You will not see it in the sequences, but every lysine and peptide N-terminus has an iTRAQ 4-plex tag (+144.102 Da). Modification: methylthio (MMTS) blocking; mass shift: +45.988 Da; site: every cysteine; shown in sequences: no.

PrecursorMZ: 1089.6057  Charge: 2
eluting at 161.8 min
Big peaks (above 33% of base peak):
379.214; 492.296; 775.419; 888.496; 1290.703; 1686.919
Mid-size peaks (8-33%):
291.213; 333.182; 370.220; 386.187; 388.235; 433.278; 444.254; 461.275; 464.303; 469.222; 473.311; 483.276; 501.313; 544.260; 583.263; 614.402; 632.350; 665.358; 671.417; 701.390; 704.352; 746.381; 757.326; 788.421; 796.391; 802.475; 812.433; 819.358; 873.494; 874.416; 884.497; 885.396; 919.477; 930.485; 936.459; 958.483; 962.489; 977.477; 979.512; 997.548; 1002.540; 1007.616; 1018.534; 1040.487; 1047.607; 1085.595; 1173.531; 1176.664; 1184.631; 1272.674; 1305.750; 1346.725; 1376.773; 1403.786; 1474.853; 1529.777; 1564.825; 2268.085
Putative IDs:
* VGSLLGMAETVSGSLQAAAK 90%
PTMs: only the fixed ones | Calculated mass: 2177.1969 Da | Precursor error: -0.0 ppm | Share of listed intensity explained: 21% | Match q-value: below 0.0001 | Order taken from the database: V1-S3, T10-G13, S14-A19
Interpreted peaks: 291.213 (y1), 370.220 (b3-H2O), 388.235 (b3), 501.313 (b4), 614.402 (b5), 671.417 (b6), 802.475 (b7), 873.494 (b8), 1002.540 (b9), 1085.595 (b10-H2O), 1176.664 (y11), 1184.631 (b11-H2O), 1346.725 (b13), 1376.773 (y13), 1564.825 (y15)

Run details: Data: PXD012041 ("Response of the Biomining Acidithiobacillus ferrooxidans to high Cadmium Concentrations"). Sampled organism(s): Acidithiobacillus ferrooxidans ATCC 53993. Conditions of this sample: strain: ATCC 53993; material: cells; itraq mix: control (114), adapted to 100 mM CdSO4 (115), 60 min shock in 75 mM CdSO4 (116). Digest: trypsin. Which instrument? TripleTOF 5600.